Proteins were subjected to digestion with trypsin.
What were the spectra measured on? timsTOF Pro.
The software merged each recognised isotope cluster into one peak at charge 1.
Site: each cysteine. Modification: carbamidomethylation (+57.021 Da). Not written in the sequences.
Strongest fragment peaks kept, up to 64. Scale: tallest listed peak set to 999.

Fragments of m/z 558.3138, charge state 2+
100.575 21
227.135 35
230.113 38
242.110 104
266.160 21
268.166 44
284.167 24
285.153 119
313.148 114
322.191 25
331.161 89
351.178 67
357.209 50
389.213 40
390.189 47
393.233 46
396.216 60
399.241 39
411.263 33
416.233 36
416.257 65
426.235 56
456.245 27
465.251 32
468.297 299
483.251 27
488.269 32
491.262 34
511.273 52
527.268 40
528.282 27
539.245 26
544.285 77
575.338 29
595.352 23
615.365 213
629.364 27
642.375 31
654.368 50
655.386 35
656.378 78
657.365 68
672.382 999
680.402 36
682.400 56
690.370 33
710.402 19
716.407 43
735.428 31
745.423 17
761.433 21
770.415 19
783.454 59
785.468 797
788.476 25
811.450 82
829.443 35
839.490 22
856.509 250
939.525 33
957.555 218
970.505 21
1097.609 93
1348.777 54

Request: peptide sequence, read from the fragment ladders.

At charge 2+, a precursor m/z of 558.3138 gives a neutral mass of 1114.613 Da.

The y-ion series, read from the C-terminus, with a start of 19.018 (water plus a proton):
y2 284.167: +265.149 = a gap consistent with H + K
y4 468.297: +184.130 = a gap consistent with A + L/I
y5 615.365: +147.068 = F
y6 672.382: +57.017 = G
y7 785.468: +113.086 = L/I
y8 856.509: +71.041 = A
y9 957.555: +101.046 = T
Interval from the last y ion to the full peptide (MH+): 158.07 = a gap consistent with A + S, or G + T

The b ladder begins at 1.007 (a proton) and is read from the N-terminus:
b? 331.161: +330.154 = residues not identified by this step
b? 761.433: +430.272 = residues not identified by this step
Interval from the last b ion to the full peptide (MH+ less H2O): 336.18 = residues not identified by this step

Across the two ladders, b 761.433 to the complement of y 468.297: 113.10 = L/I
Across the two ladders, b 761.433 to the complement of y 284.167: 71.03 = A

Reading, N- to C-terminus: <158.07>TALGFLA<265.149> (unresolved stretches are given as masses). Read L as L or I.

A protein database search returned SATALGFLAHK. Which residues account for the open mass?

- SA: calculated 158.069, observed 158.07
- HK: calculated 265.154, observed 265.149
Calculated mass 1114.613 Da; observed 1114.613 Da.

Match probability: 0.99
Peak labels: 242.110 -> b_3-H2O, 266.160 -> y_2-H2O, 284.167 -> y_2, 313.148 -> b_4-H2O, 331.161 -> b_4, 393.233 -> y_7^2, 426.235 -> b_5-H2O, 468.297 -> y_4, 483.251 -> b_6-H2O, 615.365 -> y_5, 672.382 -> y_6, 761.433 -> b_8, 785.468 -> y_7, 839.490 -> y_8-NH3, 856.509 -> y_8, 939.525 -> y_9-H2O, 957.555 -> y_9